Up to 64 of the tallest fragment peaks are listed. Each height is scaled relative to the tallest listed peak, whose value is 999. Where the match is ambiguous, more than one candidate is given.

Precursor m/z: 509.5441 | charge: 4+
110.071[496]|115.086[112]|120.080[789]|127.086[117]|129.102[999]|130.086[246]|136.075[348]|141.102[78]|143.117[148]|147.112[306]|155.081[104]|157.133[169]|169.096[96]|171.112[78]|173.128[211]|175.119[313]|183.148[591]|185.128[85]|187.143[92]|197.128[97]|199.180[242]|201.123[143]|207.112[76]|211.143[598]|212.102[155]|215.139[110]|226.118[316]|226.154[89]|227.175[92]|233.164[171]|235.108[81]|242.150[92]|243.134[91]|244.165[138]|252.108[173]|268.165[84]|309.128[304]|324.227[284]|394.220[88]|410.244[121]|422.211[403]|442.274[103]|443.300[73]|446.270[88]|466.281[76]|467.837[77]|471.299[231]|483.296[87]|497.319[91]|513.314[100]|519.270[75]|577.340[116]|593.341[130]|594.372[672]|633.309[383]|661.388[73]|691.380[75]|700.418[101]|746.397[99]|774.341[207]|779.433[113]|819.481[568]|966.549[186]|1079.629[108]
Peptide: NHGLPNLPLLFPQPPRPK, probability 99%
Modified residues: none | Formula: C96H151N27O22 | Mass error: -2.7 ppm | Share of listed intensity explained: 69% | Measured neutral mass: 2034.147 Da | Residues whose order the peaks leave open: N1-H2, P8-L9, P12-Q13, P15-R16
What each peak is: immonium H at 110.07 | immonium F at 120.08 | y1-H2O at 129.10 | y1-NH3 at 130.09 | internal-GL-CO at 143.12 | y1 at 147.11 | internal-GL at 171.11 | internal-LP-CO at 183.15 | internal-LL-CO at 199.18 | internal-LP at 211.14 | internal-PN at 212.10 | internal-PQ at 226.12 | y2-H2O at 226.15 | internal-LL at 227.18 | y2 at 244.17 | b2 at 252.11 | internal-GLP at 268.17 | b3 at 309.13 | internal-LPL at 324.23 | a4 at 394.22 | y7^2 at 410.24 | b4 at 422.21 | y4 at 497.32 | b5 at 519.27 | y5-NH3 at 577.34 | y5 at 594.37 | b6 at 633.31 | b7 at 746.40 | y7 at 819.48 | y8 at 966.55 | y9 at 1079.63

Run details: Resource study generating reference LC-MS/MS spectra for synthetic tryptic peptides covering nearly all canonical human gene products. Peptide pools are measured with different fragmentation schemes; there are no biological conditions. Conditions of this sample: run type: standard. Fragmentation technique: HCD. Material: synthetic peptides.